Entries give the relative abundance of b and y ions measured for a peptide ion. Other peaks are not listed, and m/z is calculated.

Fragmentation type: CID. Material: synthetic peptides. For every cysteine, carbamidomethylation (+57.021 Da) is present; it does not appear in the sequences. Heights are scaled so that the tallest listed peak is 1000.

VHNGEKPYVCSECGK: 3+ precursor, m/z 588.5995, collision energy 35
237.135 ... 150 (b2)
333.172 ... 10 (b6 2+)
351.178 ... 30 (b3)
364.165 ... 20 (y3)
463.230 ... 20 (b8 2+)
512.764 ... 30 (b9 2+)
537.242 ... 20 (b5)
550.231 ... 100 (y9 2+)
580.240 ... 40 (y5)
614.278 ... 20 (y10 2+)
665.337 ... 20 (b6)
678.800 ... 10 (y11 2+)
700.817 ... 20 (b12 2+)
707.310 ... 160 (y12 2+)
740.270 ... 70 (y6)
764.332 ... 1000 (y13 2+)
780.832 ... 10 (b13 2+)
809.343 ... 10 (b14 2+)
839.339 ... 30 (y7)
1099.455 ... 50 (y9)

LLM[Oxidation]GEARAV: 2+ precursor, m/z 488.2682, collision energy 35
189.123 ... 40 (y2)
227.175 ... 210 (b2)
301.666 ... 280 (y6 2+)
345.224 ... 80 (y3)
374.211 ... 190 (b3)
375.184 ... 1000 (y7 2+)
394.210 ... 80 (b7 2+)
416.262 ... 240 (y4)
429.729 ... 420 (b8 2+)
431.232 ... 240 (b4)
545.304 ... 80 (y5)
560.275 ... 60 (b5)
602.326 ... 750 (y6)
631.312 ... 40 (b6)
749.361 ... 850 (y7)
787.413 ... 60 (b7)
858.450 ... 30 (b8)
862.445 ... 20 (y8)

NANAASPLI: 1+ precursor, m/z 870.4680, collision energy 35
300.130 ... 20 (b3)
342.239 ... 240 (y3)
371.167 ... 80 (b4)
429.271 ... 460 (y4)
442.204 ... 110 (b5)
500.308 ... 60 (y5)
529.237 ... 1000 (b6)
571.345 ... 90 (y6)
626.289 ... 40 (b7)
685.388 ... 130 (y7)
739.373 ... 460 (b8)
756.425 ... 20 (y8)

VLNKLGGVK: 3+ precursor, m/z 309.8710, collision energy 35
213.160 ... 130 (b2)
237.158 ... 20 (y5 2+)
284.694 ... 20 (b5 2+)
358.227 ... 1000 (y7 2+)
360.224 ... 50 (y4)
414.769 ... 590 (y8 2+)
473.308 ... 20 (y5)

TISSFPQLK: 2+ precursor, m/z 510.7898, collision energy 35
215.139 ... 280 (b2)
302.171 ... 40 (b3)
403.724 ... 20 (y7 2+)
485.308 ... 120 (y4)
536.271 ... 30 (b5)
632.377 ... 40 (y5)
633.324 ... 20 (b6)
719.409 ... 80 (y6)
806.441 ... 1000 (y7)
874.467 ... 20 (b8)

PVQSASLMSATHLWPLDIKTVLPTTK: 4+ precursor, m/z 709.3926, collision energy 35
325.187 ... 80 (b3)
412.219 ... 20 (b4)
442.606 ... 20 (y12 3+)
444.282 ... 40 (y8 2+)
446.261 ... 70 (y4)
483.256 ... 20 (b5)
500.824 ... 350 (y9 2+)
558.337 ... 20 (y10 2+)
559.345 ... 50 (y5)
570.288 ... 20 (b6)
588.014 ... 40 (y15 3+)
605.798 ... 60 (b12 2+)
621.696 ... 30 (y16 3+)
645.375 ... 30 (y17 3+)
658.413 ... 80 (y6)
662.340 ... 50 (b13 2+)
663.406 ... 130 (y12 2+)
674.386 ... 60 (y18 3+)
683.372 ... 50 (b7)
692.703 ... 80 (b19 3+)
718.066 ... 20 (y19 3+)
755.380 ... 100 (b14 2+)
756.445 ... 180 (y13 2+)
759.461 ... 290 (y7)
784.771 ... 200 (y21 3+)
797.103 ... 30 (b22 3+)
803.906 ... 20 (b15 2+)
808.450 ... 170 (y22 3+)
812.987 ... 100 (y14 2+)
814.413 ... 50 (b8)
829.454 ... 20 (b23 3+)
837.461 ... 380 (y23 3+)
860.448 ... 30 (b16 2+)
863.137 ... 30 (b24 3+)
880.147 ... 1000 (y24 3+)
881.517 ... 310 (y15 2+)
887.556 ... 40 (y8)
896.819 ... 10 (b25 3+)
901.445 ... 30 (b9)
913.170 ... 140 (y25 3+)
917.961 ... 140 (b17 2+)
932.041 ... 60 (y16 2+)
967.559 ... 30 (y17 2+)
972.482 ... 10 (b10)
974.503 ... 20 (b18 2+)
1000.640 ... 20 (y9)
1011.075 ... 80 (y18 2+)
1076.595 ... 40 (y19 2+)
1115.667 ... 20 (y10)
1133.137 ... 10 (y20 2+)
1176.653 ... 20 (y21 2+)
1255.688 ... 20 (y23 2+)
1323.673 ... 20 (b13)
1325.804 ... 40 (y12)
1509.752 ... 90 (b14)
1511.883 ... 50 (y13)

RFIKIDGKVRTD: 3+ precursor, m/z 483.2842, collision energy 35
235.092 ... 67 (y2)
245.635 ... 34 (y4 2+)
273.182 ... 11 (b4 2+)
304.177 ... 22 (b2)
309.682 ... 45 (y5 2+)
329.724 ... 247 (b5 2+)
338.193 ... 1000 (y6 2+)
387.237 ... 551 (b6 2+)
391.194 ... 146 (y3)
395.706 ... 292 (y7 2+)
415.748 ... 112 (b7 2+)
417.261 ... 270 (b3)
452.248 ... 180 (y8 2+)
490.262 ... 562 (y4)
516.296 ... 34 (y9 2+)
529.329 ... 56 (b9 2+)
545.356 ... 449 (b4)
572.838 ... 22 (y10 2+)
607.380 ... 67 (b10 2+)
618.357 ... 90 (y5)
646.372 ... 79 (y11 2+)
657.904 ... 45 (b11 2+)
658.440 ... 169 (b5)
675.378 ... 573 (y6)
773.467 ... 551 (b6)
790.405 ... 259 (y7)
830.488 ... 45 (b7)
903.489 ... 34 (y8)

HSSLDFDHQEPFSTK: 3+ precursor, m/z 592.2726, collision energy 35
225.098 ... 106 (b2)
248.160 ... 30 (y2)
335.193 ... 61 (y3)
418.711 ... 30 (y7 2+)
425.214 ... 15 (b4)
470.201 ... 212 (b8 2+)
482.261 ... 15 (y4)
487.241 ... 651 (y8 2+)
534.231 ... 227 (b9 2+)
540.241 ... 394 (b5)
544.754 ... 30 (y9 2+)
579.314 ... 394 (y5)
598.752 ... 76 (b10 2+)
618.288 ... 424 (y10 2+)
647.278 ... 45 (b11 2+)
675.802 ... 76 (y11 2+)
687.310 ... 30 (b6)
708.356 ... 212 (y6)
720.813 ... 121 (b12 2+)
732.344 ... 76 (y12 2+)
764.329 ... 61 (b13 2+)
775.860 ... 318 (y13 2+)
802.337 ... 288 (b7)
814.852 ... 106 (b14 2+)
819.376 ... 1000 (y14 2+)
836.415 ... 227 (y7)
939.396 ... 45 (b8)
973.474 ... 61 (y8)
1196.497 ... 30 (b10)